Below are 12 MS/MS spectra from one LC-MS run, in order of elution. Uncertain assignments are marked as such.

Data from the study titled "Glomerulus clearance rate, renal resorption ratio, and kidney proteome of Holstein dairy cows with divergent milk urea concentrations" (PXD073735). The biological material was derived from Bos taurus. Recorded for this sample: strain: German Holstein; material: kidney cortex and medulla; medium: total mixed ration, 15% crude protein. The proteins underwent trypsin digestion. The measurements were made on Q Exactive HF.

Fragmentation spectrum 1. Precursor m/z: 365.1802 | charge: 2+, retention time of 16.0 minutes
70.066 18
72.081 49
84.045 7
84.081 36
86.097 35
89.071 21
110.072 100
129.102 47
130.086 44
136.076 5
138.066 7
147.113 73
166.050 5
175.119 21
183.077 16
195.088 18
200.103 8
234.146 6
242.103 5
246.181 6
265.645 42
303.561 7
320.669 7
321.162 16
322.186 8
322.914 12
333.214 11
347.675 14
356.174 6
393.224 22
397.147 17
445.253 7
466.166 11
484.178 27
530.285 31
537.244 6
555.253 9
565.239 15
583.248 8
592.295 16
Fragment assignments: y1 = 147.113 | y2 = 246.181 | y3 = 333.214 | y6 = 592.295 | b2 = 195.088 | b4 = 397.147 | b5 = 484.178 | b6 = 583.248 | y1-H2O = 129.102 | y1-NH3 = 130.086 | b5-H2O = 466.166 | b6-H2O = 565.239 | a6 = 555.253 | precursor-H2O²⁺ = 356.174 | V immonium = 72.081 | K-NH3 immonium = 84.081 | H immonium = 110.072
Putative peptide: HGSDSVK (very high, 98%)

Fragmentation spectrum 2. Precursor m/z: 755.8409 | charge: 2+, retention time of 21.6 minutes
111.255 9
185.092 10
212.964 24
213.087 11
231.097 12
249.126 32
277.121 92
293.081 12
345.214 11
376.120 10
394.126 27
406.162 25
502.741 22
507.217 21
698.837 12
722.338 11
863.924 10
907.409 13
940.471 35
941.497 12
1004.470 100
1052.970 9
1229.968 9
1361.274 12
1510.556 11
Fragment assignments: y3 = 345.214 | y6 = 722.338 | y8 = 907.409 | y9 = 1004.470 | y9²⁺ = 502.741 | b2 = 277.121 | b3 = 406.162 | b4 = 507.217 | y9-CH4SO = 940.471 | a2 = 249.126 | int(ET-H2O) = 213.087 | int(ET) = 231.097 | int(M(diox)E) = 293.081 | int(M(diox)ET-H2O) = 376.120 | int(M(diox)ET) = 394.126
Putative peptide: LM(diox)ETPANEM(ox)TPTK (high, 85%); else another sequence or form (very low, 15%)

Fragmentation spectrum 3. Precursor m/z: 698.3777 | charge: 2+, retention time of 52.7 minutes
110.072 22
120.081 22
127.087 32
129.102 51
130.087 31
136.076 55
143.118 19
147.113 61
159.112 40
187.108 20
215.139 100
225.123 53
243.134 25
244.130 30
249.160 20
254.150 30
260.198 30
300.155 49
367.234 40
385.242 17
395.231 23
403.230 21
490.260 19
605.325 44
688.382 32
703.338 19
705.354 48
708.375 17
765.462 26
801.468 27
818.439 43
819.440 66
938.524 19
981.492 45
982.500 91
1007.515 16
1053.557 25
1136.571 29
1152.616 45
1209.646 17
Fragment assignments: y1 = 147.113 | y2 = 260.198 | y6 = 688.382 | y7 = 801.468 | y8 = 938.524 | y9 = 1053.557 | y10 = 1152.616 | y11 = 1209.646 | y11²⁺ = 605.325 | b2 = 187.108 | b3 = 244.130 | b7 = 708.375 | b10 = 1007.515 | b11 = 1136.571 | y1-H2O = 129.102 | y1-NH3 = 130.087 | a2 = 159.112 | int(ALD) = 300.155 | H immonium = 110.072
Putative peptide: SVGVDHLALDEIK (very high, 99%)

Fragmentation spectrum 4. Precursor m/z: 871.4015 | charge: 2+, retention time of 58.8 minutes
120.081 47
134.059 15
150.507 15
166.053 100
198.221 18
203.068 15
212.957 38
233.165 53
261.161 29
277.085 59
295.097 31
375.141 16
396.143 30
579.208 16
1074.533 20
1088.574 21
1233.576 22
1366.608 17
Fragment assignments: y1 = 166.053 | y2 = 295.097 | y3 = 396.143 | y12 = 1366.608 | b2 = 261.161 | b11 = 1233.576 | y2-H2O = 277.085 | a2 = 233.165 | int(DS) = 203.068 | F immonium = 120.081
Putative peptide: LFDSNNDGKLELTEM(ox) (high, 90%)

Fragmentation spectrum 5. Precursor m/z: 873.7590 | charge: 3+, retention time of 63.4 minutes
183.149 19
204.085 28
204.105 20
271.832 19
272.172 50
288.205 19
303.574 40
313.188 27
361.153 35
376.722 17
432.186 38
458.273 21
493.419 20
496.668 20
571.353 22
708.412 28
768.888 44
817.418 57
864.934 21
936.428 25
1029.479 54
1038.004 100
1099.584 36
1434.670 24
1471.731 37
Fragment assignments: y2 = 272.172 | y4 = 458.273 | y5 = 571.353 | y6 = 708.412 | y9 = 1099.584 | y13 = 1471.731 | y18²⁺ = 1038.004 | b3 = 361.153 | b4 = 432.186 | y18-NH3²⁺ = 1029.479 | int(QAL) = 313.188
Putative peptide: TMQALPYNTQGNSNN(deam)YLHLSVPR (moderate, 65%); else TMQALPYNTQGN(deam)SNNYLHLSVPR (very low, 10%); else TMQALPYNTQGNSN(deam)NYLHLSVPR (very low, 10%); else another sequence or form (very low, 15%)
The doubt is over which residue is modified.

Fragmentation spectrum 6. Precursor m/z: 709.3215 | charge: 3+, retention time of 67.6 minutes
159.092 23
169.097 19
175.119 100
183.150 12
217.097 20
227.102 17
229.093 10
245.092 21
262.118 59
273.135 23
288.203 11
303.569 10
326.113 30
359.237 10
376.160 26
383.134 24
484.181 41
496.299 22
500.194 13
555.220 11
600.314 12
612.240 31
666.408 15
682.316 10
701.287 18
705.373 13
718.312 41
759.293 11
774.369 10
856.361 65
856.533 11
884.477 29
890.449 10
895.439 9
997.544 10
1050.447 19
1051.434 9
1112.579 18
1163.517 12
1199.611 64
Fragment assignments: y1 = 175.119 | y2 = 326.113 | y3 = 383.134 | y4 = 484.181 | y5 = 555.220 | y6 = 612.240 | y8 = 856.361 | y10 = 1050.447 | y11 = 1163.517 | b2 = 262.118 | b3 = 376.160 | b2-NH3 = 245.092 | int(NN) = 229.093 | W immonium = 159.092
Putative peptide: FNNWGGSLSLGHPFGATGC(triox)R (high, 90%)

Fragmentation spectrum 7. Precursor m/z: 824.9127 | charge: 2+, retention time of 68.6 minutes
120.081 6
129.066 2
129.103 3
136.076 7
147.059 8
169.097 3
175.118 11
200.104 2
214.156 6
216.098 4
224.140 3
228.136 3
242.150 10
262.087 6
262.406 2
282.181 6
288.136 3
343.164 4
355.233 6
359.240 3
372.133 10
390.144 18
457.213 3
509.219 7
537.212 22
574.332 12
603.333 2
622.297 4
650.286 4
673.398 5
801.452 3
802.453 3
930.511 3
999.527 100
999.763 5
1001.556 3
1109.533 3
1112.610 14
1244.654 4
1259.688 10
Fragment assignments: y1 = 175.118 | y9 = 999.527 | y10 = 1112.610 | y11 = 1259.688 | b2 = 262.087 | b3 = 390.144 | b4 = 537.212 | b3-H2O = 372.133 | a1 = 147.059 | a4 = 509.219 | int(AP) = 169.097 | int(SQ) = 216.098 | int(PMEV) = 457.213 | F immonium = 120.081
Putative peptide: C(pam)SQFIPMEVISAPR (high, 90%)

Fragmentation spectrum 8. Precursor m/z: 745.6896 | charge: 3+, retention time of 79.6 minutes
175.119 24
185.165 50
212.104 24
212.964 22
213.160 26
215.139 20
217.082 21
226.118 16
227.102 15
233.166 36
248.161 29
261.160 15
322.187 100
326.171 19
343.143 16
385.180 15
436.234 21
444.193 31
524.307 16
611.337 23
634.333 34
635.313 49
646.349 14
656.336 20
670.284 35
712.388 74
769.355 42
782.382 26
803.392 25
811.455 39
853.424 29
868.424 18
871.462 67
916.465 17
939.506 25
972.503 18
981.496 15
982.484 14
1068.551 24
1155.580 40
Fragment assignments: y1 = 175.119 | y2 = 322.187 | y5 = 635.313 | y6 = 782.382 | y7 = 853.424 | b2 = 261.160 | b7 = 803.392 | b8 = 916.465 | a2 = 233.166
Putative peptide: FIEDAQVLYSSEAFPTN(deam)FR (high, 85%); else another sequence or form (very low, 15%)

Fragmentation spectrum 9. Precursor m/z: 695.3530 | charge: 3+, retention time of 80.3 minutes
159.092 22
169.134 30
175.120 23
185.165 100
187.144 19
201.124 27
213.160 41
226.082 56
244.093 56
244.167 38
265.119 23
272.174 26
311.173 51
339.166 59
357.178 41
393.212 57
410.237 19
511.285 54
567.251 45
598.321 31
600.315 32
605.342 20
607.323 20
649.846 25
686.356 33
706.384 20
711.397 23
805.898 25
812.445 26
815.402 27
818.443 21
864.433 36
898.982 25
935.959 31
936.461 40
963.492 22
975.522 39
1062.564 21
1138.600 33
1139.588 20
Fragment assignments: y4 = 567.251 | y11²⁺ = 686.356 | y14²⁺ = 864.433 | b2 = 244.093 | b3 = 357.178 | b8 = 963.492 | y13-H2O²⁺ = 805.898 | b2-H2O = 226.082 | b3-H2O = 339.166
Putative peptide: ENLVEQHIQDIVVHYTF (high, 90%)

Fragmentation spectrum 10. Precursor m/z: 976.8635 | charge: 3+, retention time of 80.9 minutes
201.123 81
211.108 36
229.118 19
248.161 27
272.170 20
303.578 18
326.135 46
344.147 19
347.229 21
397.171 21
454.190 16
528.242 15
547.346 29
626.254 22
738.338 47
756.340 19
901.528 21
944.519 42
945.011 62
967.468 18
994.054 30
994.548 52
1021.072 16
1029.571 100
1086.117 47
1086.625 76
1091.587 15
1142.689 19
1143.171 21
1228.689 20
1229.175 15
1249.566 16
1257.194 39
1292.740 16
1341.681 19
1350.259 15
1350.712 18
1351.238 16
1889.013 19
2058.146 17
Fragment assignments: y2 = 248.161 | y3 = 347.229 | y5 = 547.346 | y17²⁺ = 944.519 | y18²⁺ = 994.054 | y19 = 2058.146 | y19²⁺ = 1029.571 | y20²⁺ = 1086.117 | b2 = 229.118 | b3 = 344.147 | b8 = 756.340 | y19-NH3²⁺ = 1021.072 | b2-H2O = 211.108 | b3-H2O = 326.135 | b4-H2O = 397.171 | b5-H2O = 454.190 | b8-H2O = 738.338 | a2 = 201.123 | y18²⁺ iso1 = 994.548 | y20²⁺ iso1 = 1086.625
Putative peptide: EVDAGGNLIAVSNLNDSDKLQLLSLVTK as its M+2 isotope (low, 60%); else EVDAGGNLIAVSN(deam)LNDSDKLQLLSLVTK as its M+1 isotope (very low, 10%); else EVDAGGNLIAVSNLN(deam)DSDKLQLLSLVTK as its M+1 isotope (very low, 5%); else EVDAGGN(deam)LIAVSNLNDSDKLQLLSLVTK as its M+1 isotope (very low, 5%); else another sequence or form (very low, 20%)
A deamidated peptide is hard to tell from a heavier isotope of the unmodified one.

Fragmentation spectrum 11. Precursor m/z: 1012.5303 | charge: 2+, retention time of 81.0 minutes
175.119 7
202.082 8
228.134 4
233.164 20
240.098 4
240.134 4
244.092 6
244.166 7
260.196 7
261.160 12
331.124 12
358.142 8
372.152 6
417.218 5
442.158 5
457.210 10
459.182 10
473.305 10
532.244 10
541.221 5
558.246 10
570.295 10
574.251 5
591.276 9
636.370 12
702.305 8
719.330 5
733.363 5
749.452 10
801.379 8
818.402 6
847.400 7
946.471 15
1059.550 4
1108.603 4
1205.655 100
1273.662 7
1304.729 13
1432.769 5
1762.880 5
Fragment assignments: y2 = 260.196 | y4 = 473.305 | y5 = 636.370 | y6 = 749.452 | y9 = 1108.603 | y10 = 1205.655 | y11 = 1304.729 | y12 = 1432.769 | y15 = 1762.880 | b2 = 261.160 | b5 = 591.276 | b6 = 719.330 | b7 = 818.402 | b5-NH3 = 574.251 | b6-NH3 = 702.305 | b7-NH3 = 801.379 | a2 = 233.164 | int(SN) = 202.082 | int(QV) = 228.134 | int(NE) = 244.092 | int(SNE) = 331.124 | int(PME) = 358.142 | int(NEQ) = 372.152 | int(VPME) = 457.210 | int(SNEQ) = 459.182 | int(PMEVI) = 570.295
Putative peptide: FISNEQVPMEVIYNVIK as its M+1 isotope (very high, 99%)

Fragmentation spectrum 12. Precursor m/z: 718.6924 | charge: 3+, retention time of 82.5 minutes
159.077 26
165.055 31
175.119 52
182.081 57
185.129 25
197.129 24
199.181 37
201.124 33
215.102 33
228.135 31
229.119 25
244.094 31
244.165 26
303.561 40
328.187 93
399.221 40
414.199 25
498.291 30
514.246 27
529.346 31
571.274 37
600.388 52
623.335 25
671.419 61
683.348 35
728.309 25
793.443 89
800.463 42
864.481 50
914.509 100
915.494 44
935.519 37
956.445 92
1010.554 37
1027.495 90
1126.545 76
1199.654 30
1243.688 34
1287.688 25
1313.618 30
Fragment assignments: y5 = 623.335 | y7 = 793.443 | y8 = 864.481 | y9 = 935.519 | b2 = 159.077 | b6 = 571.274
Putative peptide: ASTDPVAADLEM(ox)AAGLTDIFK as its M+2 isotope (high, 90%)